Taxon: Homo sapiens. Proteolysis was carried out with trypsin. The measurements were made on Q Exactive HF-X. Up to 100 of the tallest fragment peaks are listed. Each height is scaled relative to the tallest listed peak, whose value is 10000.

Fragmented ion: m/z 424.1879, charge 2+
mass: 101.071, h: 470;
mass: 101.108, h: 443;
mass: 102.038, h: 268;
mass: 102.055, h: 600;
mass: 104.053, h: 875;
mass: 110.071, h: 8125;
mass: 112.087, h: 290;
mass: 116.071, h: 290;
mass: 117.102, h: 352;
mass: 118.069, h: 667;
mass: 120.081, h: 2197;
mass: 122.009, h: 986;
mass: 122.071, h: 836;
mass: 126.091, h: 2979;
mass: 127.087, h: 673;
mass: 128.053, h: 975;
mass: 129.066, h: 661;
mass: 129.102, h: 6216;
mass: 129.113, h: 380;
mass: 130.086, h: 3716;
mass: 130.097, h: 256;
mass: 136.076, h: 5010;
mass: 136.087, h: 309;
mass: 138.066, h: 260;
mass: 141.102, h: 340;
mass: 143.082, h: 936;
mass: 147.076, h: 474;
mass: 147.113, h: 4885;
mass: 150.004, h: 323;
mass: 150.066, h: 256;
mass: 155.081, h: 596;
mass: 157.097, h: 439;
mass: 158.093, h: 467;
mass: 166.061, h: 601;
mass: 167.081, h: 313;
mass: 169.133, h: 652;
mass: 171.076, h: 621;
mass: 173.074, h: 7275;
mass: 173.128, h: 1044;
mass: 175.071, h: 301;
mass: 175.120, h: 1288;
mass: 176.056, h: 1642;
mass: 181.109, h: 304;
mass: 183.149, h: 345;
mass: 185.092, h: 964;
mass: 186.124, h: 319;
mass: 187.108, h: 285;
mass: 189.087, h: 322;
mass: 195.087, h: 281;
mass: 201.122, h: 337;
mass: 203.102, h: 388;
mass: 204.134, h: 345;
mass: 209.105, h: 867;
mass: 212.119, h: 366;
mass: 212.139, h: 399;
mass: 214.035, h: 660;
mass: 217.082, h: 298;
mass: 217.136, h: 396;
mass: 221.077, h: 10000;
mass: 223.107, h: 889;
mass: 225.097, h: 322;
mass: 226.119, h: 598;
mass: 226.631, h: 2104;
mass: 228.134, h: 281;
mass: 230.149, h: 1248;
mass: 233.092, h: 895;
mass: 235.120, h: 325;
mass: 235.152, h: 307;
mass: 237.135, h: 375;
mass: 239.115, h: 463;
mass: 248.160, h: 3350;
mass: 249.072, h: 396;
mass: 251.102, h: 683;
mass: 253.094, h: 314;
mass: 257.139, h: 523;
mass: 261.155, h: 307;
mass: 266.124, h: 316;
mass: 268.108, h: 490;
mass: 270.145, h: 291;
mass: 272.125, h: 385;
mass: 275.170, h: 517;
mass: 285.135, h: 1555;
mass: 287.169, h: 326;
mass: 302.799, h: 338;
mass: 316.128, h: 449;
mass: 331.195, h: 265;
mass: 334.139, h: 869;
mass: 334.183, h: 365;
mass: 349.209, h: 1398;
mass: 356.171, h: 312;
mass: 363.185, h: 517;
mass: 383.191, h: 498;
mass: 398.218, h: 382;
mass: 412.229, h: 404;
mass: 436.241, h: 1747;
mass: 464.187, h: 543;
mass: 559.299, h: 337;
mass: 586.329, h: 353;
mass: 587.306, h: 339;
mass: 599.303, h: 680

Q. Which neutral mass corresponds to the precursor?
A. A neutral mass of 846.361 Da follows from (m/z − 1.00728) × 2.

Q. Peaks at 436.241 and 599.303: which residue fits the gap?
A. Measured gap 163.062 versus residue mass 163.063: a match to tyrosine (Y).

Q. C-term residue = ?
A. Residue: lysine (K).

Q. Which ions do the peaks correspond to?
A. 147.113 = y1, 248.160 = y2, 349.209 = y3, 436.241 = y4, 599.303 = y5, 249.072 = b2, 129.102 = y1-H2O, 130.086 = y1-NH3, 230.149 = y2-H2O, 331.195 = y3-H2O, 122.009 = a1, 221.077 = a2, 101.108 = K immonium, 136.076 = Y immonium

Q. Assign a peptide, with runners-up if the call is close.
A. {"C[Methylthio]VYSTTK": "high"}

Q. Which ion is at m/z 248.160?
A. You are looking at y2 at m/z 248.160, which corresponds to the last 2 residues (TK), charge 1+.